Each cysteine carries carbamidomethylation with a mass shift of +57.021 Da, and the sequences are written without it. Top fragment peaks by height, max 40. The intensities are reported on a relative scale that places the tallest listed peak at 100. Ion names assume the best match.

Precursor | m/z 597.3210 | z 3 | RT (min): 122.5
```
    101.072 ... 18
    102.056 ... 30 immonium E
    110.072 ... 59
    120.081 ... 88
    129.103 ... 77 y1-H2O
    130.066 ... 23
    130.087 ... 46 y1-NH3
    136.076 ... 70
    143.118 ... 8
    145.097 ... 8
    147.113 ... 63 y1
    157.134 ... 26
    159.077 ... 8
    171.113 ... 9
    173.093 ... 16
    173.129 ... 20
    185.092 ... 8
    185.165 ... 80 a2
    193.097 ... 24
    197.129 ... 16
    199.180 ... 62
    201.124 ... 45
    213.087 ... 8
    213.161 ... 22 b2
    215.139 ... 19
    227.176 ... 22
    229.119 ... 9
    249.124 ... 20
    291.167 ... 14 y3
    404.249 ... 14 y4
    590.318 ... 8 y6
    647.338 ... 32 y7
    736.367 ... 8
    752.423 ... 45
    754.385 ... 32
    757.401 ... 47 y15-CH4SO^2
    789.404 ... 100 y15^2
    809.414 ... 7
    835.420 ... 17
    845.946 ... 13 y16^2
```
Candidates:
  VISNRAIEM(ox)LGGELGSK (prob. 90%)
Modified residues: oxidation on M9 | Calculated monoisotopic mass: 1788.9404 Da | Error: +0.4 ppm | Share of listed intensity explained: 44% | From protein: Fumarate hydratase, mitochondrial (FH, P07954) | Location: 156-172 | Order not shown by the fragments: S3-L10, G12-E13, G15-S16

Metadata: The sample analysed here came from Homo sapiens. The data were collected using HCD fragmentation.